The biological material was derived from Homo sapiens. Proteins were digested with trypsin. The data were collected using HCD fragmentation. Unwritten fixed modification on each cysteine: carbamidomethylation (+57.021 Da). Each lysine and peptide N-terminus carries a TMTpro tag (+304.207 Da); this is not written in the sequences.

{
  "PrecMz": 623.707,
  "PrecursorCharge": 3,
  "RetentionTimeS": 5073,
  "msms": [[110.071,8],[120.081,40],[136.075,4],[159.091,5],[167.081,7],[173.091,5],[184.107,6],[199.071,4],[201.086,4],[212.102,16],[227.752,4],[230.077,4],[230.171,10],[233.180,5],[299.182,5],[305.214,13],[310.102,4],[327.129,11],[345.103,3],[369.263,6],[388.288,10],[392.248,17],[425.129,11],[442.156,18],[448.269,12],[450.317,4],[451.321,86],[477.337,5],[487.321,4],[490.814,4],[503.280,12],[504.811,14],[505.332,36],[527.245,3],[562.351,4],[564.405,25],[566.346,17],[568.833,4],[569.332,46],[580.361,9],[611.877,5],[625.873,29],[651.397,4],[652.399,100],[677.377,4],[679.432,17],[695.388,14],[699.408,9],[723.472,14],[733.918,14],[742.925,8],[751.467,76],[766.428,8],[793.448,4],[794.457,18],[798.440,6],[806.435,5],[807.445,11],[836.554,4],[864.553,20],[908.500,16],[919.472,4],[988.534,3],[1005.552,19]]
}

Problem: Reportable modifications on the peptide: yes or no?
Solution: None to report.

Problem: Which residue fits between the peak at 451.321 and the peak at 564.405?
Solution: Gap 113.084: leucine or isoleucine (L/I), residue mass 113.084.

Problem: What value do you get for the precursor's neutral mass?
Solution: Computed: 1868.099 Da. Method: (m/z − 1.00728) × 3.

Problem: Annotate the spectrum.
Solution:
451.321 → y(1)+ +K
564.405 → y(2)+ +L
679.432 → y(3)+ +D
794.457 → y(4)+ +D
908.500 → y(5)+ +N
1005.552 → y(6)+ +P
503.280 → y(6)++
392.248 → b(1)+ +S
505.332 → b(2)+ +I
652.399 → b(3)+ +F
751.467 → b(4)+ +V
864.553 → b(5)+ +L
988.534 → y(6)-NH3+
487.321 → b(2)-H2O+
477.337 → a(2)+
723.472 → a(4)+
836.554 → a(5)+
184.107 → int(PN-CO)
212.102 → int(PN)
230.077 → int(ND)
327.129 → int(PND)
345.103 → int(NDD)
442.156 → int(PNDD)
120.081 → F immonium
305.214 → tag ion

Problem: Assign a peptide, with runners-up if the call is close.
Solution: {"SIFVLPNDDLK": "very high"}

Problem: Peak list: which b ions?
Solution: b1, b2, b3, b4 and b5.

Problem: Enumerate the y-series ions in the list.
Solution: y1, y2, y3, y4, y5 and y6.

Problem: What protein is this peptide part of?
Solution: Nucleosome-remodeling factor subunit BPTF (BPTF, Q12830), residues 1845 to 1855.

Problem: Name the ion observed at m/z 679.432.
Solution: The peak at m/z 679.432 is assigned to y(3)+, which represents the last 3 residues (DLK), charge 1+.